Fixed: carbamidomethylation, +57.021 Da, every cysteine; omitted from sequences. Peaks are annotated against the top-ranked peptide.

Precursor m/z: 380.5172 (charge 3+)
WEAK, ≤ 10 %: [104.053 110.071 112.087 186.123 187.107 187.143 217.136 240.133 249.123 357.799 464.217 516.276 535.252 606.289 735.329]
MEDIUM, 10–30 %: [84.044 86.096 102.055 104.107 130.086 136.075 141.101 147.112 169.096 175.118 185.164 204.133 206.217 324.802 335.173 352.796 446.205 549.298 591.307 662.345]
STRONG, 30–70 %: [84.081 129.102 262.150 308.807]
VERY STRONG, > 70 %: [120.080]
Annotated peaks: {"imm F": 120.080, "y1-H2O": 129.102, "imm K-NH3": 84.081, "y2": 204.133, "y3": 335.173, "imm E": 102.055, "y1": 147.112, "imm E-H2O": 84.044, "y1-NH3": 130.086, "y4-H2O": 446.205, "imm M": 104.053, "y2-H2O": 186.123, "a2": 249.123, "y7": 735.329, "y6": 606.289, "y5": 535.252, "y2-NH3": 187.107, "y4": 464.217}
ID: FEKEAAEMGK 99%
PTMs: none
Formula: C49H78N12O17S
Precursor mass error: -2.7 ppm
Explained intensity: 53%
Bond coverage: 7 of 9
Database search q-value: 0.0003
Stretches of unproven order: F1-K3

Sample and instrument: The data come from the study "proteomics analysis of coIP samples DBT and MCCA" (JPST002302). Sample origin: Mus musculus. Recorded for this sample: genotype: wild type; treatment: anti-DBT antibody pull-down. Protease used: trypsin. Setup: Q Exactive, HCD.